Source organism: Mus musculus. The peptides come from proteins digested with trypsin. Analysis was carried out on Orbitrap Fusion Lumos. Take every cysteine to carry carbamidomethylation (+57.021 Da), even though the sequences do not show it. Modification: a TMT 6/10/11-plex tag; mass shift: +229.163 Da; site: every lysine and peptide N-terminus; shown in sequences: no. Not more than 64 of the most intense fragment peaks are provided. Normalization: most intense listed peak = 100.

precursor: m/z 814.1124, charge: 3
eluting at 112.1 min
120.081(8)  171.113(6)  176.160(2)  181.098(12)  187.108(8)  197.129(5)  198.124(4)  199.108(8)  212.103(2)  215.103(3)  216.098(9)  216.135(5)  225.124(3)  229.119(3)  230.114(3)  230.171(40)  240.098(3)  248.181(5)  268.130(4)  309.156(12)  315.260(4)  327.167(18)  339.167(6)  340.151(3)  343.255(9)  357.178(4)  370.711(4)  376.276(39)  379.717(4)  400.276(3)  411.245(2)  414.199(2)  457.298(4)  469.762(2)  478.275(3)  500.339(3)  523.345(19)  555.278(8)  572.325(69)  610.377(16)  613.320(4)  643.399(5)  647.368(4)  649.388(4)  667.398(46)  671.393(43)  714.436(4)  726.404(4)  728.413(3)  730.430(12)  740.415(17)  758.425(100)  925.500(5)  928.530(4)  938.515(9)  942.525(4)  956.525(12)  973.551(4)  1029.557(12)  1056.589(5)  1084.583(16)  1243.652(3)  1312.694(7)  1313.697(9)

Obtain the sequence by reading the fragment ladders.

The 3+ precursor at m/z 814.1124 corresponds to a neutral mass of 2439.315 Da.

y series, reading in from the C-terminus, initial value water plus a proton (19.018):
y1 376.276: +357.258 = K(+229.16)
y2 523.345: +147.069 = F
y3 610.377: +87.032 = S
y4 667.398: +57.021 = G
y6 942.525: +275.127 = possibly F + Q
y7 1029.557: +87.032 = S
y9 1243.652: +214.095 = possibly D + V
Taking the last y ion from MH+ leaves 1196.67 = a gap, not read here

b ladder (N-terminus first), start = proton (1.007):
b1 343.255: +342.248 = L/I with the terminal +229.16
b2 400.276: +57.021 = G
b3 457.298: +57.022 = G
b4 572.325: +115.027 = D
b5 671.393: +99.068 = V
b6 758.425: +87.032 = S
b8 956.525: +198.100 = possibly P + T
b9 1084.583: +128.058 = Q
b11 1312.694: +228.111 = possibly D + L/I, or E + V, or M + P

Across the two ladders, b 1084.583 to the complement of y 1243.652: 113.09 = L/I
Across the two ladders, b 1312.694 to the complement of y 1243.652: 115.02 = D
Across the two ladders, b 1312.694 to the complement of y 1029.557: 99.08 = V

Putting the steps together: LGGDVS[198.100]QLDVS[275.127]GSFK. This is not a full sequence. L is written for L/I.

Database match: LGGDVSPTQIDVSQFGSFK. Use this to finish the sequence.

198.100 = PT (calculated 198.100)
275.127 = QF (calculated 275.127)
Its calculated mass is 2439.305 Da, and the precursor gives 2439.315.

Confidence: 99%
Peak assignments: immonium F (120.081), int(PT-CO) (171.113), int(PT-H2O) (181.098), int(VS) (187.108), int(PT) (199.108), int(TQ-H2O) (212.103), int(DV) (215.103), int(SQ) (216.098), int(ID) (229.119), int(TQ) (230.114), whole tag (230.171), int(PTQ-H2O) (309.156), a(1) (315.260), int(PTQ) (327.167), b(1) (343.255), int(QID) (357.178), y(1) (376.276), b(2) (400.276), int(SPTQ) (414.199), b(3) (457.298), y(2) (523.345), int(PTQID) (555.278), b(4) (572.325), y(3) (610.377), y(9)-H2O^2+ (613.320), a(5) (643.399), y(4)-H2O (649.388), y(4) (667.398), b(5) (671.393), a(6) (730.430), b(6)-H2O (740.415), b(6) (758.425), y(6)-NH3 (925.500), a(8) (928.530), b(8)-H2O (938.515), y(6) (942.525), b(8) (956.525), y(7) (1029.557), a(9) (1056.589), b(9) (1084.583), y(9) (1243.652), b(11) (1312.694), b(11) iso1 (1313.697)